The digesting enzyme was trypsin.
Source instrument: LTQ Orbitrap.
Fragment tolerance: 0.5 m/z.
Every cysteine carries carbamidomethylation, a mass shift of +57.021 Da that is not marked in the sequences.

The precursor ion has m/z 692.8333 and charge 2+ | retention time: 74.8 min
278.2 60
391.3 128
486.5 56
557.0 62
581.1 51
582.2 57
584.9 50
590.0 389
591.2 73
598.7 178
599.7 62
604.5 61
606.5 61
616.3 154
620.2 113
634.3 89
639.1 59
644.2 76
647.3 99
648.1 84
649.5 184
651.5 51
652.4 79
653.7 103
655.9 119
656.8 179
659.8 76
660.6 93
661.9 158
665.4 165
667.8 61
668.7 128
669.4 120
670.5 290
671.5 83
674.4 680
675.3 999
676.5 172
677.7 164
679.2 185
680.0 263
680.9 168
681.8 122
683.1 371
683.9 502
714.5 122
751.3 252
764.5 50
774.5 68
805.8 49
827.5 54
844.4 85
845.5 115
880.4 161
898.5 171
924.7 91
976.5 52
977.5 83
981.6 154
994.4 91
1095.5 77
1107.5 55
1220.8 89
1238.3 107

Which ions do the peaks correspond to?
[(278.2, "y2 +MK"), (391.3, "y3 +L"), (604.5, "y5 +NV"), (751.3, "y6 +F"), (880.4, "y7 +E"), (981.6, "y8 +T"), (1095.5, "y9 +N"), (598.7, "y10++ +T"), (634.3, "b6"), (994.4, "b9 +FNV"), (1107.5, "b10 +L"), (590.0, "y10-H2O++"), (616.3, "b6-H2O"), (764.5, "b7-NH3"), (976.5, "b9-H2O"), (977.5, "b9-NH3"), (683.9, "p-H2O++")]

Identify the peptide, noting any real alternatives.
1. GMTNTEFNVLMK, probability 99%

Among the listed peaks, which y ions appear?
y2, y3, y5, y6, y7, y8, y9 and y10.

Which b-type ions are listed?
b6, b9 and b10.

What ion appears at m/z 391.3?
The annotation at m/z 391.3 is y3, which stands for the last 3 residues (LMK), charge 1+.

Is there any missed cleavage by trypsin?
No, none.